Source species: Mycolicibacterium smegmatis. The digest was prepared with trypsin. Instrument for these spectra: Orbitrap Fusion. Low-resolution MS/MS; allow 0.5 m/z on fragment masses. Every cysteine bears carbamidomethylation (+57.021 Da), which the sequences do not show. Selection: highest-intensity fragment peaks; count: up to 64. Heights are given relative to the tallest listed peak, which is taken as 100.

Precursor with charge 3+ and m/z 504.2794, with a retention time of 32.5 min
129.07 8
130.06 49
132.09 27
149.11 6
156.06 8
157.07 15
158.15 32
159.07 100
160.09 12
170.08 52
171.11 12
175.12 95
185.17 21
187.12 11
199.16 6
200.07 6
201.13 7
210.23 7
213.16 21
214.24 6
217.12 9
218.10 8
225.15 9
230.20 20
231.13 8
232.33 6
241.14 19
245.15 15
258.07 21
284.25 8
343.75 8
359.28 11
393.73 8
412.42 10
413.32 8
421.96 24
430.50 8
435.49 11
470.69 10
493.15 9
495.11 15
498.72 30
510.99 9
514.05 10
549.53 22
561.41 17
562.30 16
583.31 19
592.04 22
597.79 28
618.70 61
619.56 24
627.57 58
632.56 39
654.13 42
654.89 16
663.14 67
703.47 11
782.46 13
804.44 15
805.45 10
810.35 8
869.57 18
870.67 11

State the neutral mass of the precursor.
The expression (m/z − 1.00728) × 3 evaluates to 1509.816 Da.

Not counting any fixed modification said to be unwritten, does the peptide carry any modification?
None to report.

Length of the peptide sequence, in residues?
13 residues.

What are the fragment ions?
175.12,y1
343.75,y5^2
421.96,y6^2
592.04,y10^2
627.57,y11^2
663.14,y12^2
258.07,b2
157.07,y1-18
230.20,a2
498.72,parent-18^3
159.07,imm. W

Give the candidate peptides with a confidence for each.
WAAGAPDREILRR (99%)